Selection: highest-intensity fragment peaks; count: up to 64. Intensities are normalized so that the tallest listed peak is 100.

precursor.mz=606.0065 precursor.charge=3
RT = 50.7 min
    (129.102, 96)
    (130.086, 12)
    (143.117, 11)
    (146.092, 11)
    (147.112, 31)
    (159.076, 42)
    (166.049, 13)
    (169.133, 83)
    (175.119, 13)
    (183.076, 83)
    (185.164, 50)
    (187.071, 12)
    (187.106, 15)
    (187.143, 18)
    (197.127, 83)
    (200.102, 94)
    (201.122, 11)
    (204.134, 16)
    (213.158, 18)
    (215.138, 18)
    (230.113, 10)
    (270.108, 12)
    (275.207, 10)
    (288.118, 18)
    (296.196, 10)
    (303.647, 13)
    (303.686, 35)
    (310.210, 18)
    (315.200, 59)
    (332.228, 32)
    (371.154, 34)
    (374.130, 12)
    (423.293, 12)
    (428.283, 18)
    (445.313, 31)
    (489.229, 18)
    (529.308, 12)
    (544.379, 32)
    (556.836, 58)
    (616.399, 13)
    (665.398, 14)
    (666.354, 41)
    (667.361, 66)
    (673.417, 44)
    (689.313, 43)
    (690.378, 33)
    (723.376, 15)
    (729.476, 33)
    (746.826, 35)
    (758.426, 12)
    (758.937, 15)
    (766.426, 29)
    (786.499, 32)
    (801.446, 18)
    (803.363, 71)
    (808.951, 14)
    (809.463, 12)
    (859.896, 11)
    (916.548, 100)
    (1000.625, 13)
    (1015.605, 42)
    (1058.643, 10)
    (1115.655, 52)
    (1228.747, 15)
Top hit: AQTGETLDTLLEVIK[Carbamidomethyl]K
Certainty: moderate
Precursor neutral mass: 1814.998 Da
Fragment assignments:
    (129.102, 96) <y1-H2O+>
    (130.086, 12) <y1-NH3+>
    (143.117, 11) <?>
    (146.092, 11) <?>
    (147.112, 31) <y1+>
    (159.076, 42) <?>
    (166.049, 13) <?>
    (169.133, 83) <?>
    (175.119, 13) <?>
    (183.076, 83) <b2-NH3+>
    (185.164, 50) <?>
    (187.071, 12) <?>
    (187.106, 15) <?>
    (187.143, 18) <?>
    (197.127, 83) <?>
    (200.102, 94) <b2+>
    (201.122, 11) <?>
    (204.134, 16) <?>
    (213.158, 18) <?>
    (215.138, 18) <?>
    (230.113, 10) <?>
    (270.108, 12) <internal TGE-H2O>
    (275.207, 10) <?>
    (288.118, 18) <internal TGE>
    (296.196, 10) <?>
    (303.647, 13) <?>
    (303.686, 35) <?>
    (310.210, 18) <?>
    (315.200, 59) <y2-NH3+>
    (332.228, 32) <y2+>
    (371.154, 34) <?>
    (374.130, 12) <?>
    (423.293, 12) <?>
    (428.283, 18) <y3-NH3+>
    (445.313, 31) <y3+>
    (489.229, 18) <?>
    (529.308, 12) <?>
    (544.379, 32) <y4+>
    (556.836, 58) <?>
    (616.399, 13) <?>
    (665.398, 14) <y11++>
    (666.354, 41) <?>
    (667.361, 66) <?>
    (673.417, 44) <y5+>
    (689.313, 43) <?>
    (690.378, 33) <?>
    (723.376, 15) <?>
    (729.476, 33) <?>
    (746.826, 35) <?>
    (758.426, 12) <y13++>
    (758.937, 15) <?>
    (766.426, 29) <?>
    (786.499, 32) <y6+>
    (801.446, 18) <?>
    (803.363, 71) <?>
    (808.951, 14) <y14++>
    (809.463, 12) <?>
    (859.896, 11) <?>
    (916.548, 100) <?>
    (1000.625, 13) <y8+>
    (1015.605, 42) <?>
    (1058.643, 10) <?>
    (1115.655, 52) <y9+>
    (1228.747, 15) <y10+>

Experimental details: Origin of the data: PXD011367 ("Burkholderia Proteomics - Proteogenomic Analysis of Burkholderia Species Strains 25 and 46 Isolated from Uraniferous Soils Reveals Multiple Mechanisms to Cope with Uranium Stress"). Sample from Burkholderia sp. H5.7(2011). The sample: strain: SRS-46; genome: SAMN08567954; material: cells; treatment: uranyl nitrate; dose: 1000 µM uranium; time: 1 day; medium: 4 M medium with 0.04% yeast extract. Digestion was done with trypsin. Mass spectrometer: Q Exactive.